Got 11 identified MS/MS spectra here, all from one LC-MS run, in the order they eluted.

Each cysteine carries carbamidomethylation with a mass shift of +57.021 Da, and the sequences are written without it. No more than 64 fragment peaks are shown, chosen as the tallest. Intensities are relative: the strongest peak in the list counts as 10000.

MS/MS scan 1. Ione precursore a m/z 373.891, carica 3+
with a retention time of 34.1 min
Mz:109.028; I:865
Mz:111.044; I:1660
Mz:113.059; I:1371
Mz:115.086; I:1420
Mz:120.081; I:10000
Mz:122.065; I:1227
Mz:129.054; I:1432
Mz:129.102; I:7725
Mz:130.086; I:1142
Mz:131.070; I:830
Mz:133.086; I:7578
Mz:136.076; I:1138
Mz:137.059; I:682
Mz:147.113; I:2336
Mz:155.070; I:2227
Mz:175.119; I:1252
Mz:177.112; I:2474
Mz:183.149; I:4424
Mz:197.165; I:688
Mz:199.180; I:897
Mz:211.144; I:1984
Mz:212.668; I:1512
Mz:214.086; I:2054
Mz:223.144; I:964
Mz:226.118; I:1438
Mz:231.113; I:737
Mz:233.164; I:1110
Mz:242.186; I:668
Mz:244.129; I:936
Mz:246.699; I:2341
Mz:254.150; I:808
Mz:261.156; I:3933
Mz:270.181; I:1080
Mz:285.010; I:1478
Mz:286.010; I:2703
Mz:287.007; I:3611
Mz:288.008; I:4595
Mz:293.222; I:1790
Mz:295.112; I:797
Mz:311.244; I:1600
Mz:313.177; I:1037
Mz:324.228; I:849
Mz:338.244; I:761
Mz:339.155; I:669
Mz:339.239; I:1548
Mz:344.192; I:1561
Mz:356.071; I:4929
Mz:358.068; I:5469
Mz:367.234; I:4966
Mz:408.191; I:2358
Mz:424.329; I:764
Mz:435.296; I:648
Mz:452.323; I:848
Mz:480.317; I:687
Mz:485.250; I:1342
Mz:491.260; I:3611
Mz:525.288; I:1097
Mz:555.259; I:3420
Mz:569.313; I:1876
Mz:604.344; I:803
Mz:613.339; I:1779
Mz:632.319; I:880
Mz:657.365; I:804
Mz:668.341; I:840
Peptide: IKPILFM(+15.99)NK [99%]
Fragment annotation:
| m/z | ion |
|---|---|
| 147.113 | y1 +K |
| 261.156 | y2 +N |
| 408.191 | y3 +M(+15.99) |
| 555.259 | y4 +F |
| 668.341 | y5 +L |
| 242.186 | b2 +IK |
| 339.239 | b3 +P |
| 452.323 | b4 +I |
| 129.102 | y1-H2O |
| 130.086 | y1-NH3 |
| 244.129 | y2-NH3 |
| 344.192 | y3-CH4SO |
| 491.260 | y4-CH4SO |
| 604.344 | y5-CH4SO |
| 435.296 | b4-NH3 |
| 311.244 | a3 |
| 424.329 | a4 |
| 324.228 | internal-PIL |
| 120.081 | immonium F |

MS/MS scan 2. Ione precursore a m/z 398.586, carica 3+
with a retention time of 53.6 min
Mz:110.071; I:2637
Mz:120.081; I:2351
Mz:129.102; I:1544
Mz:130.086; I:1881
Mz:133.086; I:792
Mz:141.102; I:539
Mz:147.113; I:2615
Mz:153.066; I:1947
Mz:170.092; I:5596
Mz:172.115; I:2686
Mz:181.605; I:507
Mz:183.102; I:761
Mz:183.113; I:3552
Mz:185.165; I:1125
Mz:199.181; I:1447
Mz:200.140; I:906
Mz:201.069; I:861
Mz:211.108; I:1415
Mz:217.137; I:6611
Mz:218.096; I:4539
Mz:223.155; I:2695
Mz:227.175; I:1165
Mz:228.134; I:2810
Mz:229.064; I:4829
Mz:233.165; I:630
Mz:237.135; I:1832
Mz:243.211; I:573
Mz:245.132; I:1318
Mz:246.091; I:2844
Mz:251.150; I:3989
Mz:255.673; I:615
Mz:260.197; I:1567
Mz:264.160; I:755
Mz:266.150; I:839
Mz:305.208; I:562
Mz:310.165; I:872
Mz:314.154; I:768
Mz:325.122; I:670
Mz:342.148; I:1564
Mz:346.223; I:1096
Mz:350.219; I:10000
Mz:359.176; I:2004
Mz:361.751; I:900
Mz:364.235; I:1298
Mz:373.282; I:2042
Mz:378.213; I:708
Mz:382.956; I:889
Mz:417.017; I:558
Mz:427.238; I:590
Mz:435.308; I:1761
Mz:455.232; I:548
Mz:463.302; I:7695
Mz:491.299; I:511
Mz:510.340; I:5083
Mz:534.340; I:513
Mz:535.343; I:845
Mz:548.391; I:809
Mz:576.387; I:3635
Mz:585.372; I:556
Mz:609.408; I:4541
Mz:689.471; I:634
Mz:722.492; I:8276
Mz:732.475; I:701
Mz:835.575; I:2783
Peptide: LNMILVHILK [99%]
Fragment annotation:
| m/z | ion |
|---|---|
| 147.113 | y1 +K |
| 260.197 | y2 +L |
| 373.282 | y3 +I |
| 510.340 | y4 +H |
| 255.673 | y4++ |
| 609.408 | y5 +V |
| 305.208 | y5++ |
| 722.492 | y6 +L |
| 361.751 | y6++ |
| 835.575 | y7 +I |
| 228.134 | b2 +LN |
| 359.176 | b3 +M |
| 129.102 | y1-H2O |
| 130.086 | y1-NH3 |
| 211.108 | b2-NH3 |
| 342.148 | b3-NH3 |
| 455.232 | b4-NH3 |
| 200.140 | a2 |
| 350.219 | internal-LVH |
| 364.235 | internal-HIL |
| 463.302 | internal-ILVH |
| 110.071 | immonium H |

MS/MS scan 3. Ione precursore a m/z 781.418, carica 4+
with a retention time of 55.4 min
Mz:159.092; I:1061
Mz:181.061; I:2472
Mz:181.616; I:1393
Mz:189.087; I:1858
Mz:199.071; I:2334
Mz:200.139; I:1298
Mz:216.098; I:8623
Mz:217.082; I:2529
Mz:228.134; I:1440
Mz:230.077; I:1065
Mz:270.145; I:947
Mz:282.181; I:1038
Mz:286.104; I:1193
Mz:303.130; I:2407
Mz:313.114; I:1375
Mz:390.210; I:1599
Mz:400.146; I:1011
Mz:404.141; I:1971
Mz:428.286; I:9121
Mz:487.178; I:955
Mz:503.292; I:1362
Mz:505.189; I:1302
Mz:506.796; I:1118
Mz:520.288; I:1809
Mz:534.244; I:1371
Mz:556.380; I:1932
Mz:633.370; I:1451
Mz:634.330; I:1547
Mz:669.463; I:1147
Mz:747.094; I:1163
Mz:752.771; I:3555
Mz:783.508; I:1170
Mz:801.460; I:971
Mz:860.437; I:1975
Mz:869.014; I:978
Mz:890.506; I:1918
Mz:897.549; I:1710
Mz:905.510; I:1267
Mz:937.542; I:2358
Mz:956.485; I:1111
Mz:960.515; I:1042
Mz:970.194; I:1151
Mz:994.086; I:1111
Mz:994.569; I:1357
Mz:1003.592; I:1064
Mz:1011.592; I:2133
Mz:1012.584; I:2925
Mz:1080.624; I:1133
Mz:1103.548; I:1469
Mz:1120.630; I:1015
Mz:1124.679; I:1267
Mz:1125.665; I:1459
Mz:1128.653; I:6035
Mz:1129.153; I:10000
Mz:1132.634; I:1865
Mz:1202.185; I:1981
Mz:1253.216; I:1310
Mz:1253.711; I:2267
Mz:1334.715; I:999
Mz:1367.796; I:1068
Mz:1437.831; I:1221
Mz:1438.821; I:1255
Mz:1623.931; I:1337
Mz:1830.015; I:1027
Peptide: SQSSNDTFPTAIHISVALELNNNLKPAIK [98%]
Fragment annotation:
| m/z | ion |
|---|---|
| 428.286 | y4 |
| 556.380 | y5 +K |
| 669.463 | y6 +L |
| 783.508 | y7 +N |
| 897.549 | y8 +N |
| 1011.592 | y9 +N |
| 1124.679 | y10 +L |
| 1253.711 | y11 +E |
| 1437.831 | y13 +AL |
| 1623.931 | y15 +SV |
| 869.014 | y16++ +I |
| 937.542 | y17++ +H |
| 994.086 | y18++ +I |
| 1128.653 | y21++ +PTA |
| 752.771 | y21+++ |
| 1202.185 | y22++ +F |
| 216.098 | b2 +SQ |
| 303.130 | b3 +S |
| 994.569 | y9-NH3 |
| 199.071 | b2-NH3 |
| 286.104 | b3-NH3 |
| 487.178 | b5-NH3 |
| 189.087 | internal-DT-CO |
| 200.139 | internal-LN-CO |
| 217.082 | internal-DT |
| 228.134 | internal-LN |
| 230.077 | internal-ND |
| 270.145 | internal-PTA |
| 282.181 | internal-PAI |
| 404.141 | internal-SSND |
| 520.288 | internal-PTAIH |
| 633.370 | internal-PTAIHI |
| 1129.153 | y21++ iso1 |

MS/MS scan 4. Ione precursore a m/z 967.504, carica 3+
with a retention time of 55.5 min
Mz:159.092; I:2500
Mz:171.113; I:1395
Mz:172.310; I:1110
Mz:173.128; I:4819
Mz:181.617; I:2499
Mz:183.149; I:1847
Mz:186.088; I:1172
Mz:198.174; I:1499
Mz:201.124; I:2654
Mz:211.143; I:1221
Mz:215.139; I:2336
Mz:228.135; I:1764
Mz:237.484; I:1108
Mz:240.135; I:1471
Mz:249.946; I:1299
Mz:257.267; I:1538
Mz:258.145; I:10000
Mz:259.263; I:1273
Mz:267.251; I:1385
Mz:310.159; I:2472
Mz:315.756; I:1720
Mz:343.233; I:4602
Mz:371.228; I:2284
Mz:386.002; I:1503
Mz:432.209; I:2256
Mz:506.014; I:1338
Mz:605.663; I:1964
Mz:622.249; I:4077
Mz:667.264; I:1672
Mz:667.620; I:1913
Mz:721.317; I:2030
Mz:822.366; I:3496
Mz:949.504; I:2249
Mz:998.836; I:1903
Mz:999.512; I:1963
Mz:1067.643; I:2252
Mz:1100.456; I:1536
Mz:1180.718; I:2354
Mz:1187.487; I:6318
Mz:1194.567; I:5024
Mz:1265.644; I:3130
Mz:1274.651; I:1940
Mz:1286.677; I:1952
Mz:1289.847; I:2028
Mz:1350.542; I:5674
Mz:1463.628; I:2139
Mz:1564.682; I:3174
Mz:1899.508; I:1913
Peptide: SLGLPTKLEKGIVTLYSDYTVCEEGK [90%]
Fragment annotation:
| m/z | ion |
|---|---|
| 622.249 | y5 |
| 721.317 | y6 +V |
| 822.366 | y7 +T |
| 1100.456 | y9 +DY |
| 1187.487 | y10 +S |
| 1350.542 | y11 +Y |
| 1463.628 | y12 +L |
| 1564.682 | y13 +T |
| 1265.644 | y22++ |
| 201.124 | b2 +SL |
| 258.145 | b3 +G |
| 371.228 | b4 +L |
| 1067.643 | b10 |
| 667.264 | y11-NH3++ |
| 240.135 | b3-H2O |
| 173.128 | a2 |
| 343.233 | a4 |
| 171.113 | internal-LG |
| 183.149 | internal-LP-CO |
| 211.143 | internal-LP |
| 215.139 | internal-TL |

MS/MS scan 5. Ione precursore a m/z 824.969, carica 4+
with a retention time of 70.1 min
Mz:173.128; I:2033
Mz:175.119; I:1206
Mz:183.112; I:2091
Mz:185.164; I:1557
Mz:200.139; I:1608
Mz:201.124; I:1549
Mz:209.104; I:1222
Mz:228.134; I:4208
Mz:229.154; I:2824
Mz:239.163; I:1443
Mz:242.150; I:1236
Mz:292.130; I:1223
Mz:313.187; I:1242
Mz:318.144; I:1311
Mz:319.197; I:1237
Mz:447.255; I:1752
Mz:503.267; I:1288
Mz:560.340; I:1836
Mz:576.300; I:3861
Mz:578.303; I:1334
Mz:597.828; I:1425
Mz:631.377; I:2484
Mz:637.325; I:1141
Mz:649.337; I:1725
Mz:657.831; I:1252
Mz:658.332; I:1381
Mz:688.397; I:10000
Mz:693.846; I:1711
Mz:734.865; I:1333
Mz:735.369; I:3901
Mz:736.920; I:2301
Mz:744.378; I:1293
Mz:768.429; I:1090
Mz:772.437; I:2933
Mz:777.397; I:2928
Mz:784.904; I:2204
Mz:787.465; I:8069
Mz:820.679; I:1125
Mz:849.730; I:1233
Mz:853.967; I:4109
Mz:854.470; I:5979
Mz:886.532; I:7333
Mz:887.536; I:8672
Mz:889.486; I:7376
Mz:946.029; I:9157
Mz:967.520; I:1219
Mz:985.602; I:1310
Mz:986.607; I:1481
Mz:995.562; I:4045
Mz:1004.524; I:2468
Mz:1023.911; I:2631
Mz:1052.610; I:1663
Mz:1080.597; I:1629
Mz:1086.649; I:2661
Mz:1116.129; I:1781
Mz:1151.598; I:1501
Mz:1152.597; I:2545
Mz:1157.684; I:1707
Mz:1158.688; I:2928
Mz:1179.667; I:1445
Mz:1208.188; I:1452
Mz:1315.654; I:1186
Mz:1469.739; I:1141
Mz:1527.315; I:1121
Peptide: LNPNDTKVLAQLVIAYAQFQPKRALELSR [90%]
Fragment annotation:
| m/z | ion |
|---|---|
| 175.119 | y1 +R |
| 688.397 | y6 |
| 736.920 | y12++ |
| 772.437 | y13++ +A |
| 853.967 | y14++ +Y |
| 889.486 | y15++ +A |
| 946.029 | y16++ +I |
| 1116.129 | y19++ +QLV |
| 1208.188 | y21++ +LA |
| 1023.911 | y27+++ |
| 228.134 | b2 +LN |
| 597.828 | b11++ |
| 1052.610 | y9-NH3 |
| 200.139 | a2 |
| 313.187 | internal-LAQ |
| 854.470 | y14++ iso1 |

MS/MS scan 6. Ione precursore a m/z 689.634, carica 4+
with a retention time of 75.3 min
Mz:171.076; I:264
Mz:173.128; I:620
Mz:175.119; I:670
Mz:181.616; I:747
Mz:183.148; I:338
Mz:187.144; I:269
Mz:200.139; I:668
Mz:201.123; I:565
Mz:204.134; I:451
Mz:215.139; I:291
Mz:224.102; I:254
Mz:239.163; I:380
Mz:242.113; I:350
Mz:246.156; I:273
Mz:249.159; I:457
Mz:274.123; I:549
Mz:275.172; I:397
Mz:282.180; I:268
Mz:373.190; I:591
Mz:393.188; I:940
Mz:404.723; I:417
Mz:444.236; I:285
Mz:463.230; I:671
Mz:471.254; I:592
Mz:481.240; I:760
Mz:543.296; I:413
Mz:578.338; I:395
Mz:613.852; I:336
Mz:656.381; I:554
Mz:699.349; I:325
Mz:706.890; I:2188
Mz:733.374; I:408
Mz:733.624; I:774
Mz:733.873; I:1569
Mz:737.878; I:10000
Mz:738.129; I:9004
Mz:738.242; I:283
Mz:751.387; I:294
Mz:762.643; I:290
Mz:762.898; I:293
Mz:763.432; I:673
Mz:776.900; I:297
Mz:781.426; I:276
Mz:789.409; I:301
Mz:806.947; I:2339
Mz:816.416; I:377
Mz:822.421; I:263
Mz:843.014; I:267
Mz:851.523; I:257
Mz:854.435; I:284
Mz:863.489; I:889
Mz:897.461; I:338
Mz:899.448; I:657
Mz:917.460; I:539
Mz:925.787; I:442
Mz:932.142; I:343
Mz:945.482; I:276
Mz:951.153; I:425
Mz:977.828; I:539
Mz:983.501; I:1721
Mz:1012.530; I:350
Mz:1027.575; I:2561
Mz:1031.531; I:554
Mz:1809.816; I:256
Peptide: LCVLGLCTLISLGEAKPQVLSEVAGK [99%]
Fragment annotation:
| m/z | ion |
|---|---|
| 204.134 | y2 +GK |
| 275.172 | y3 +A |
| 1027.575 | y10 |
| 578.338 | y11++ +K |
| 613.852 | y12++ +A |
| 706.890 | y14++ +GE |
| 763.432 | y15++ +L |
| 806.947 | y16++ +S |
| 863.489 | y17++ +I |
| 274.123 | b2 +LC |
| 373.190 | b3 +V |
| 543.296 | b5 +LG |
| 656.381 | b6 +L |
| 816.416 | b7 +C |
| 917.460 | b8 +T |
| 899.448 | b8-H2O |
| 1012.530 | b9-H2O |

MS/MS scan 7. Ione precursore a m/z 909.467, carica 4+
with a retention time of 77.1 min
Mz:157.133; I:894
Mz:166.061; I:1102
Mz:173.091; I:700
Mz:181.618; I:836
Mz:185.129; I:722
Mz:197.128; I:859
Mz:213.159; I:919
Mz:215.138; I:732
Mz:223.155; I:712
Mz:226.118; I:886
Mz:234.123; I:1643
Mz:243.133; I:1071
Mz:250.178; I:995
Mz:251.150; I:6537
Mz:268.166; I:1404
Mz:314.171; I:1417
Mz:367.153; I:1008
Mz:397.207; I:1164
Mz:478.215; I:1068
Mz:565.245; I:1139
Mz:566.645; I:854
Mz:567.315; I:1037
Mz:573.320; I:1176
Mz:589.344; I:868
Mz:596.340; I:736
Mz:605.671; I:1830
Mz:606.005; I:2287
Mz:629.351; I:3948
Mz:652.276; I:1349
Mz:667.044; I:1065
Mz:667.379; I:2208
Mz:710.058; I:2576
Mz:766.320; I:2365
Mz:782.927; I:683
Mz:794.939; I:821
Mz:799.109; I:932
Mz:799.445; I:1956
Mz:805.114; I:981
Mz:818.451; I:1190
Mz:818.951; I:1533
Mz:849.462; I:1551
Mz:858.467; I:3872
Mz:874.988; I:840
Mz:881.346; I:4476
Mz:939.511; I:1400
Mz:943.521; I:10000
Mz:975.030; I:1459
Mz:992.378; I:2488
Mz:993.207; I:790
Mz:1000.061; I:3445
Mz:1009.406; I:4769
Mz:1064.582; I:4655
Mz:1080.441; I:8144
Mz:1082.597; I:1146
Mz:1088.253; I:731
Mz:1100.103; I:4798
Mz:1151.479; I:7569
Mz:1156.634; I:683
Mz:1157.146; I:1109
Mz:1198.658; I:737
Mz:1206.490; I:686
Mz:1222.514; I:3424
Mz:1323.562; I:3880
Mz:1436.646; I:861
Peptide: LHPQIIVSGWRQATQVALEALTAAAQDNSSSDEK [99%]
Fragment annotation:
| m/z | ion |
|---|---|
| 478.215 | y4 |
| 565.245 | y5 +S |
| 652.276 | y6 +S |
| 766.320 | y7 +N |
| 881.346 | y8 +D |
| 1009.406 | y9 +Q |
| 1080.441 | y10 +A |
| 1151.479 | y11 +A |
| 1222.514 | y12 +A |
| 1323.562 | y13 +T |
| 1436.646 | y14 +L |
| 251.150 | b2 +LH |
| 589.344 | b5 +PQI |
| 858.467 | b15++ |
| 605.671 | b16+++ +V |
| 943.521 | b17++ +A |
| 629.351 | b17+++ |
| 1000.061 | b18++ +L |
| 667.044 | b18+++ |
| 1064.582 | b19++ +E |
| 710.058 | b19+++ |
| 1100.103 | b20++ +A |
| 1156.634 | b21++ +L |
| 805.114 | b22+++ +T |
| 992.378 | y9-NH3 |
| 849.462 | b15-H2O++ |
| 1198.658 | b22-NH3++ |
| 223.155 | a2 |
| 157.133 | internal-AL-CO |
| 173.091 | internal-AT |
| 185.129 | internal-AL |
| 197.128 | internal-LT-H2O |
| 213.159 | internal-IV |
| 215.138 | internal-LT |
| 226.118 | internal-PQ |
| 243.133 | internal-LE |
| 314.171 | internal-ALE |
| 606.005 | b16+++ iso1 |
| 667.379 | b18+++ iso1 |

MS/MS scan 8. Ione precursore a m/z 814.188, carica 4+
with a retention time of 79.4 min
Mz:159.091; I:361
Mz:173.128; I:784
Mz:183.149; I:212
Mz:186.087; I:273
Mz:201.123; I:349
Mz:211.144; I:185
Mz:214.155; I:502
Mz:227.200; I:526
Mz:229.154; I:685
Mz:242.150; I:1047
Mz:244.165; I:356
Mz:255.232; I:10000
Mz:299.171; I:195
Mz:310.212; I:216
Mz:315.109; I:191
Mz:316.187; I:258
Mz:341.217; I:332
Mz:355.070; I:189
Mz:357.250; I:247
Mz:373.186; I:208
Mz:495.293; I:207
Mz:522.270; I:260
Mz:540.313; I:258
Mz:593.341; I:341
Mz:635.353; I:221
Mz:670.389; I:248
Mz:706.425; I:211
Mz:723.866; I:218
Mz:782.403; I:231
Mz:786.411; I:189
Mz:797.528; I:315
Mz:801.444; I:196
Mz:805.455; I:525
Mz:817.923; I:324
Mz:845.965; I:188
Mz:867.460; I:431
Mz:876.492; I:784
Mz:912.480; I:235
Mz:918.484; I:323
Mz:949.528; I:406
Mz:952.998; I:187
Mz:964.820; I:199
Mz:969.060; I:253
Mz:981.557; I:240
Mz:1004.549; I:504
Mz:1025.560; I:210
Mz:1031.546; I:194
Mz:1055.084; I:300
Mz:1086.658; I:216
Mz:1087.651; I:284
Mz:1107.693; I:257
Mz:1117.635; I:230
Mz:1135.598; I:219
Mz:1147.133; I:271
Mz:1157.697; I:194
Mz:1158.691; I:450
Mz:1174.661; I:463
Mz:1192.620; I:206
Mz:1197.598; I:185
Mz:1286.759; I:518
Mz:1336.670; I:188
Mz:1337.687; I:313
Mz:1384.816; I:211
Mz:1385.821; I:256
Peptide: SLEEFKKELTTLTVAVQGSGWGWLGFNKK [90%]
Fragment annotation:
| m/z | ion |
|---|---|
| 593.341 | y5 |
| 706.425 | y6 +L |
| 949.528 | y8 +GW |
| 1135.598 | y9 +W |
| 1192.620 | y10 +G |
| 1336.670 | y12 +GS |
| 782.403 | y14++ +VQ |
| 817.923 | y15++ +A |
| 867.460 | y16++ +V |
| 201.123 | b2 +SL |
| 845.965 | b15++ |
| 1031.546 | b19++ |
| 723.866 | y13-H2O++ |
| 801.444 | b14-H2O++ |
| 173.128 | a2 |
| 159.091 | immonium W |
Likely co-fragmented peptide: ENQKPLLGICLGLQAAVIEFAR (3+, m/z 814.12): y4 522.270, y5 635.353, y7 805.455, y8 876.492, y9 1004.549, y10 1117.635, y11 1174.661

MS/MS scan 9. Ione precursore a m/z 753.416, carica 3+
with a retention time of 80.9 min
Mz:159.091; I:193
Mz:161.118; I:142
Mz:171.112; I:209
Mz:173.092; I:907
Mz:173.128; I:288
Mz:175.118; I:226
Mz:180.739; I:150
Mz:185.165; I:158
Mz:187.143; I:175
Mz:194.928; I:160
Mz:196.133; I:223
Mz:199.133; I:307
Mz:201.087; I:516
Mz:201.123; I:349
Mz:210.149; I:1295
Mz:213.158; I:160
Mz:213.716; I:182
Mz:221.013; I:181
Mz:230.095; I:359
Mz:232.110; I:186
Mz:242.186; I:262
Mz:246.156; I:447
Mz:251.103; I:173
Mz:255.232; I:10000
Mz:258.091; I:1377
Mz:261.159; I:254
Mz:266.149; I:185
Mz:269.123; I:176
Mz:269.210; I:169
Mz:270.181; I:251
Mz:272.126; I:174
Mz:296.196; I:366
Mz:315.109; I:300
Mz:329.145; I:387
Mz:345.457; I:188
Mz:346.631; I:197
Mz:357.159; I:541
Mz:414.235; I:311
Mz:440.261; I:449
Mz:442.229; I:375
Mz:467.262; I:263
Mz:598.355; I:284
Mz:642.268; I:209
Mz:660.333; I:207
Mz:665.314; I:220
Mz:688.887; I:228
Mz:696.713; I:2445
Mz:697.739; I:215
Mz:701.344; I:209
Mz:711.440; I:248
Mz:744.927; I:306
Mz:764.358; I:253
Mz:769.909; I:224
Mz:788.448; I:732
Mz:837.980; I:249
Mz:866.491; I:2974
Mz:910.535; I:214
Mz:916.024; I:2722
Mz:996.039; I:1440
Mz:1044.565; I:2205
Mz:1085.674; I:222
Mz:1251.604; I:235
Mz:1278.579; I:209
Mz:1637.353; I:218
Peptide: AVPCVGVSIGVERIFSVLEAR [90%]
Fragment annotation:
| m/z | ion |
|---|---|
| 175.118 | y1 +R |
| 246.156 | y2 +A |
| 744.927 | y13++ |
| 788.448 | y14++ +S |
| 837.980 | y15++ +V |
| 866.491 | y16++ +G |
| 916.024 | y17++ +V |
| 996.039 | y18++ +C |
| 1044.565 | y19++ +P |
| 696.713 | y19+++ |
| 171.112 | b2 +AV |
| 270.181 | internal-IGV |
| 357.159 | internal-VPC |

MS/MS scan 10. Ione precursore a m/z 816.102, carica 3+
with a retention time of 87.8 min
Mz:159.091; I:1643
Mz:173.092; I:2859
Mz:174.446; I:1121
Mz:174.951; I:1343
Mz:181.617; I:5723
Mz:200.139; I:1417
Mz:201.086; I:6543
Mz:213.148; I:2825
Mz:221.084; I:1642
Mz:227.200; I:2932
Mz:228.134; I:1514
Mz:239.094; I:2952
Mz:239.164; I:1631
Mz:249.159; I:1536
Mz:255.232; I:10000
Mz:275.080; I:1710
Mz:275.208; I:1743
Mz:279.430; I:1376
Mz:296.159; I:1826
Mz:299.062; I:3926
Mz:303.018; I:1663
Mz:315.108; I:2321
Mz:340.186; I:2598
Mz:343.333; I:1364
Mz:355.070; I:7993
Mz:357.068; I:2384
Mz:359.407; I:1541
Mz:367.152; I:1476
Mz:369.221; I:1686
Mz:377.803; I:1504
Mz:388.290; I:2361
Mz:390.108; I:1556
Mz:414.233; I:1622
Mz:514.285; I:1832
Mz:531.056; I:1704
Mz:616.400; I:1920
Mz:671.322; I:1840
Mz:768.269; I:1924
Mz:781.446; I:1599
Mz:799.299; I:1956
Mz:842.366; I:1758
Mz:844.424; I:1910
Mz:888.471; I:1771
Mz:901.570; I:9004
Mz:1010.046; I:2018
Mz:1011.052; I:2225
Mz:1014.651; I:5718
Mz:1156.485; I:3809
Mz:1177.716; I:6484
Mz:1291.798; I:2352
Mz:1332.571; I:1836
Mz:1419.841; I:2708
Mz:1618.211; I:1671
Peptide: EALNCNDPLEIYISVVDILKK [99%]
Fragment annotation:
| m/z | ion |
|---|---|
| 275.208 | y2 +KK |
| 388.290 | y3 +L |
| 616.400 | y5 +DI |
| 901.570 | y8 +SVV |
| 1014.651 | y9 +I |
| 1177.716 | y10 +Y |
| 1419.841 | y12 +EI |
| 1010.046 | y17++ |
| 201.086 | b2 +EA |
| 1156.485 | b10 |
| 296.159 | b3-H2O |
| 799.299 | b7-H2O |
| 173.092 | a2 |
| 340.186 | internal-PLE |
| 390.108 | internal-CND |

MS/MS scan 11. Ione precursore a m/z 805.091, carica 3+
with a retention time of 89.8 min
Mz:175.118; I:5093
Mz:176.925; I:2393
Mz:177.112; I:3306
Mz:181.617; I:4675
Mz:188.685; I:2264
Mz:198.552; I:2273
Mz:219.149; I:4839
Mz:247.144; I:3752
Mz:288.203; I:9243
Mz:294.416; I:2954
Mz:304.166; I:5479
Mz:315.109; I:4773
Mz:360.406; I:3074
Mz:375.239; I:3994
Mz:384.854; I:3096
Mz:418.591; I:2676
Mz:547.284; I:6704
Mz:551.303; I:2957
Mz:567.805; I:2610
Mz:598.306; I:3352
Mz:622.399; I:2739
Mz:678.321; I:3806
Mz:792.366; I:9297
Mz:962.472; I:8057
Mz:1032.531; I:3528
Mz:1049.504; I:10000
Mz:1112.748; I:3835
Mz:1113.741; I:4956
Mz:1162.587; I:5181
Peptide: VFGVFFPTVTGVLSGINMSGDLR [90%]
Fragment annotation:
| m/z | ion |
|---|---|
| 175.118 | y1 +R |
| 288.203 | y2 +L |
| 547.284 | y5 +SGD |
| 678.321 | y6 +M |
| 792.366 | y7 +N |
| 962.472 | y9 +GI |
| 1049.504 | y10 +S |
| 1162.587 | y11 +L |
| 247.144 | b2 +VF |
| 304.166 | b3 +G |
| 219.149 | a2 |

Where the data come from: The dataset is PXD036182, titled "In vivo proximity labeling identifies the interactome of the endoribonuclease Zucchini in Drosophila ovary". The origin of the sample is Drosophila melanogaster. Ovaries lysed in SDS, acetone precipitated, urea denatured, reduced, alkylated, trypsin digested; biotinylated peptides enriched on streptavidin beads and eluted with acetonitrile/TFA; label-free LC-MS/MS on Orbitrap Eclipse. Sample conditions: material: ovary; extract: streptavidin-enriched biotinylated peptides. Digestion was done with trypsin. Data were collected with HCD fragmentation on Orbitrap Eclipse.